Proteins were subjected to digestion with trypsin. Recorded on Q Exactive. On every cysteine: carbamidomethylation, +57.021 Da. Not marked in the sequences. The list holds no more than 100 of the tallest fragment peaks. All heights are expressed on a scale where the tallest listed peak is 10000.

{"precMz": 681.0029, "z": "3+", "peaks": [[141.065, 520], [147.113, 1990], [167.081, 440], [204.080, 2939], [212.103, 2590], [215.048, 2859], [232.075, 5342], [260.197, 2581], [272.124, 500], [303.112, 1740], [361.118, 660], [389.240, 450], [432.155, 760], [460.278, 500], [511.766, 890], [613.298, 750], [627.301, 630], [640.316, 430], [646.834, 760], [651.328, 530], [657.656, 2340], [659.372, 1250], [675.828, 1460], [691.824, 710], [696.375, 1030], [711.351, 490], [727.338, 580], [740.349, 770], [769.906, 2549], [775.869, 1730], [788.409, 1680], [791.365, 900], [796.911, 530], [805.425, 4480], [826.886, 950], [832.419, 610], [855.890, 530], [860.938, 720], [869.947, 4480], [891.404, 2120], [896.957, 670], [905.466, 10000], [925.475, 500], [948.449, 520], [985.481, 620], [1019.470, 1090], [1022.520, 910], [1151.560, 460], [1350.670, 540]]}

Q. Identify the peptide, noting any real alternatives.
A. {"ACAEAFVRNPHEAQAELK": "99%"}

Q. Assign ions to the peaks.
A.
- 905.466: y16^2
- 232.075: b2
- 805.425: y14^2
- 869.947: y15^2
- 204.080: a2
- 212.103: int. NP
- 260.197: y2
- 769.906: y13^2
- 891.404: b16^2
- 147.113: y1
- 303.112: b3
- 788.409: y7
- 659.372: y6
- 1019.470: b9
- 696.375: y12^2
- 826.886: b15^2
- 1022.520: y9
- 791.365: b14^2
- 511.766: y9^2
- 432.155: b4
- 646.834: y11^2
- 860.938: y15-H2O^2
- 691.824: b12^2
- 896.957: y16-NH3^2
- 361.118: int. CAE
- 627.301: b11^2
- 985.481: y17^2
- 727.338: b13^2
- 796.911: y14-NH3^2
- 272.124: int. AEA
- 460.278: y4
- 925.475: y8
- 389.240: y3

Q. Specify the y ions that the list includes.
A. y1, y2, y3, y4, y6, y7, y8, y9, y11, y12, y13, y14, y15, y16 and y17.

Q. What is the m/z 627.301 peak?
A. The signal at m/z 627.301 corresponds to b11^2, namely the first 11 residues (ACAEAFVRNPH), charge 2+.

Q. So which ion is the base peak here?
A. What appears at m/z 905.466 is y16^2, namely the last 16 residues (AEAFVRNPHEAQAELK), charge 2+.